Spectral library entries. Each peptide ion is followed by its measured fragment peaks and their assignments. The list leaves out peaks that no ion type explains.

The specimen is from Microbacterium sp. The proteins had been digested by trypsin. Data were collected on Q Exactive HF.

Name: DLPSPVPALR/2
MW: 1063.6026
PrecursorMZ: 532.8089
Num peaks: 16
86.097 100 imm(L/I)
112.088 4 imm(R-NH3)
141.102 4 internal-PA-CO
157.098 38 internal-PS-CO
158.092 5 y(1)-NH3
167.082 5 internal-PS-H2O
169.098 12 internal-PA
169.134 40 internal-PV-CO
175.119 35 y(1)
185.092 39 internal-PS
197.129 22 internal-PV
201.123 55 a(2)
456.294 44 y(4)
652.414 72 y(6)
739.447 21 y(7)
836.496 31 y(8)
ID confidence: 0.99

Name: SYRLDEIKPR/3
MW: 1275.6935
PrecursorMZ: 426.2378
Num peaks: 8
175.119 42 y(1)
223.108 47 a(2)
272.172 100 y(2)
400.264 44 y(3)
407.201 10 b(3)
513.344 10 y(4)
635.314 39 b(5)
764.354 52 b(6)
ID confidence: 0.99